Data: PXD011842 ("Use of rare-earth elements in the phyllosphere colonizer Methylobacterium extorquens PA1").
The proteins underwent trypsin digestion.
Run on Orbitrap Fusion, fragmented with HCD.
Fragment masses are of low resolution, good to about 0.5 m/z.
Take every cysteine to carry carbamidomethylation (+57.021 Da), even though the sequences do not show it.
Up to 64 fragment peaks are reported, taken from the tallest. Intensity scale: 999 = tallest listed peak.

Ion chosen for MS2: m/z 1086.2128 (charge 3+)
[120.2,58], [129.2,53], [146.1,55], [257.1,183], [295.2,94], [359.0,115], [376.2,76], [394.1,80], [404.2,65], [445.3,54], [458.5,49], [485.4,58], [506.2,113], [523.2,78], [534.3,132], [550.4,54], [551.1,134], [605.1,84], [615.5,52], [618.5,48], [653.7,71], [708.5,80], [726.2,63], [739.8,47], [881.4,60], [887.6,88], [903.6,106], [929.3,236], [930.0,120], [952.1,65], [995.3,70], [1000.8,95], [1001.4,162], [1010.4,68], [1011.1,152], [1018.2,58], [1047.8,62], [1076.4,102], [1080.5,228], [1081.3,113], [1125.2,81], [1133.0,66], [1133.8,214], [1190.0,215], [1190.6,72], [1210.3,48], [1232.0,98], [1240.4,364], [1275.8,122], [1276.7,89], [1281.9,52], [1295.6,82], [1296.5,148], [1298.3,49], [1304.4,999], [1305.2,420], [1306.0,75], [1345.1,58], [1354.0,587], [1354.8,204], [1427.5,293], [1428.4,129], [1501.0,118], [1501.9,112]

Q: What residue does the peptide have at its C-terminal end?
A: K, lysine.

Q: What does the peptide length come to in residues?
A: Number of residues: 30.

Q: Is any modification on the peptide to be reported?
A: No reportable modification.

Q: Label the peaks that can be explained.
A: 257.1 (b3), 376.2 (a4), 404.2 (b4), 445.3 (y4), 523.2 (a5), 534.3 (b5-NH3), 551.1 (b5), 726.2 (y7-H2O), 929.3 (y17++), 1000.8 (y27+++), 1010.4 (y18++), 1076.4 (y19++), 1080.5 (prec-H2O+++), 1133.0 (y20++), 1190.0 (y21++), 1240.4 (y22++), 1275.8 (y23++), 1295.6 (y24-NH3++ or y24-H2O++), 1304.4 (y24++), 1354.0 (y25++), 1427.5 (y26++), 1501.0 (y27++)

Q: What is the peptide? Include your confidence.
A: AGQFFVGATLNMYPGPKGDRQNYEGLGQIK
P(correct): 99%
Alternatives: none close

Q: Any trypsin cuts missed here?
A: 2, namely after K17 and R20.

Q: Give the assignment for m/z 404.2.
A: The peak at m/z 404.2 is b4: the first 4 residues (AGQF), charge 1+.

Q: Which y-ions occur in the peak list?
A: y4, y17, y18, y19, y20, y21, y22, y23, y24, y25, y26 and y27.